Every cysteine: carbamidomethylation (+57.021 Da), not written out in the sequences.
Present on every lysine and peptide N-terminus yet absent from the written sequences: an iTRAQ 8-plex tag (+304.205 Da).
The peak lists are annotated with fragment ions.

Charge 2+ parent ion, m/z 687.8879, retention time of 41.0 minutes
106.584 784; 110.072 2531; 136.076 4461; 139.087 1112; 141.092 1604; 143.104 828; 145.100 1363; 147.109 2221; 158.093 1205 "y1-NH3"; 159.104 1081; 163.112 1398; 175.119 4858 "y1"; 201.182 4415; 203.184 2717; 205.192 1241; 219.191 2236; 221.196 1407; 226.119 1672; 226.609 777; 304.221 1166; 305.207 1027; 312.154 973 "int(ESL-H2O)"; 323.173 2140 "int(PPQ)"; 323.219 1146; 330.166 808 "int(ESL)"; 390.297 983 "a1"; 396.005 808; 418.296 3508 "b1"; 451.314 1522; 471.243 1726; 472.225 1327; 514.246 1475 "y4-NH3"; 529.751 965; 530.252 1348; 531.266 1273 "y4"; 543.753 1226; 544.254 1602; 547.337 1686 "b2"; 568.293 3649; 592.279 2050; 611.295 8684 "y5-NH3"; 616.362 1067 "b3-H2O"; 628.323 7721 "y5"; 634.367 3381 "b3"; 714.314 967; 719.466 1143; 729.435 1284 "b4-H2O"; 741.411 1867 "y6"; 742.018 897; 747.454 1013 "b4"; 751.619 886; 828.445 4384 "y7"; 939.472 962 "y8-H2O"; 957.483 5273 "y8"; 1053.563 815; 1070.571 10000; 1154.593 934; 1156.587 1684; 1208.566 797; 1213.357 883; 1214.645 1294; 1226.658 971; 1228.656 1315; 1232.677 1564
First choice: LESLPPQMR (confidence 0.99)
Modifications: only the fixed ones; Calculated mass: 1373.7644 Da; Mass error: -2.3 ppm; Explained intensity: 42%; Measured neutral mass: 1373.761 Da

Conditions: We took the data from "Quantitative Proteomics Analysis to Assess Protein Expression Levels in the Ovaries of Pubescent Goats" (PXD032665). The sample material stems from Capra hircus. Experimental condition: strain: Anhui white goat; material: ovary; itraq mix: prepubertal and pubertal ovaries. The digesting enzyme was trypsin. The spectra were recorded on Q Exactive HF.